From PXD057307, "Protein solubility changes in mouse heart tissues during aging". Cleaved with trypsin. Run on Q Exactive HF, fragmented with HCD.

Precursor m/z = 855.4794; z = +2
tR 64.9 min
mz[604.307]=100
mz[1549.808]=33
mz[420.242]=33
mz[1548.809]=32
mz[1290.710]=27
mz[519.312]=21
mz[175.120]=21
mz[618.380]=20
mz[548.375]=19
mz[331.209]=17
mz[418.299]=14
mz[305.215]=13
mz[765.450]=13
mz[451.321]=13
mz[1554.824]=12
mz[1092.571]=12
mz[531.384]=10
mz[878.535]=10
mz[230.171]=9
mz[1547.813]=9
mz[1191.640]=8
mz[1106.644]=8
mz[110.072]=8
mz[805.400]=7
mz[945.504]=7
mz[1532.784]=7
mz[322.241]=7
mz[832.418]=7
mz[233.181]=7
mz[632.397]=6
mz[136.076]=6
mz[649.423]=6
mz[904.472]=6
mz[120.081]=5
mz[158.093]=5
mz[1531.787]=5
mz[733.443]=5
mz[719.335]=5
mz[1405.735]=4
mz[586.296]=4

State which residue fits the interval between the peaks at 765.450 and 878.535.
Observed 113.085, residue mass 113.084, matched to leucine or isoleucine (L/I).

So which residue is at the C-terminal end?
Arginine, written R.

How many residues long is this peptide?
Length: 13 residues.

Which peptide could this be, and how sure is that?
(tmtpro)-DVVFLIDGSEGVR
Confidence: secure, 99%

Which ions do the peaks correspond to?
[(604.307, "y6"), (420.242, "b1"), (1290.710, "y12"), (519.312, "b2"), (175.120, "y1"), (618.380, "b3"), (331.209, "y3"), (305.215, "tag ion"), (765.450, "b4"), (1092.571, "y10"), (878.535, "b5"), (1191.640, "y11"), (1106.644, "b7"), (945.504, "y9"), (832.418, "y8"), (120.081, "Imm-F"), (158.093, "y1-NH3"), (719.335, "y7"), (586.296, "y6-H2O")]

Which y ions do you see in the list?
y1, y3, y6, y7, y8, y9, y10, y11 and y12.